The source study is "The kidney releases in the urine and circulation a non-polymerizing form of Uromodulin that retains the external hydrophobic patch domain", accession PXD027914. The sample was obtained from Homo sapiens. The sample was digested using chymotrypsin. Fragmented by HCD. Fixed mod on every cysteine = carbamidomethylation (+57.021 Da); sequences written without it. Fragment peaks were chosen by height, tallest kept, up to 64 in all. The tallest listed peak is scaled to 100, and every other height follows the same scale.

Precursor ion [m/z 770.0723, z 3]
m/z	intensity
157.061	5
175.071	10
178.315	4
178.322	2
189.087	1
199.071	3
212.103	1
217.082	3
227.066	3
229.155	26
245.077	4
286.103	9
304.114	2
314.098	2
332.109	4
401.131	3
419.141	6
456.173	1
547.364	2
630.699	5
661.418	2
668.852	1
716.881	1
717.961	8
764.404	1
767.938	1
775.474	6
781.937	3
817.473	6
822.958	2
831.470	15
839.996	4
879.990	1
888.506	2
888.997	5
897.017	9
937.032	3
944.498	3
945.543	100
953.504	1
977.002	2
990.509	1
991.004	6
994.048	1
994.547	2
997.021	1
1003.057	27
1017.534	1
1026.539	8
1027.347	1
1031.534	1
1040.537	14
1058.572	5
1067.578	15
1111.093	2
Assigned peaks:
229.155: y2
547.364: y9^2+
661.418: y11^2+
717.961: y12^2+
775.474: y13^2+
839.996: y14^2+
897.017: y15^2+
945.543: y16^2+
1003.057: y17^2+
1067.578: y18^2+
1111.093: y19^2+
175.071: b2
304.114: b3
419.141: b4
991.004: b17^2+
1040.537: b18^2+
888.506: y15-NH3^2+
937.032: y16-NH3^2+
994.048: y17-H2O^2+
994.547: y17-NH3^2+
1058.572: y18-H2O^2+
157.061: b2-H2O
286.103: b3-H2O
401.131: b4-H2O
1031.534: b18-H2O^2+
764.404: precursor-NH3^3+
189.087: SE-CO internal
199.071: SE-H2O internal
212.103: PN internal
217.082: SE internal
227.066: ED-H2O internal
245.077: ED internal
314.098: SED-H2O internal
332.109: SED internal
456.173: EDPN internal
Suggested sequence: SSEDPNEDIVERNIRIIVPL, high
Bonds covered: 12 of 19 | Taxon: Homo sapiens | Termini: one end was not made by the enzyme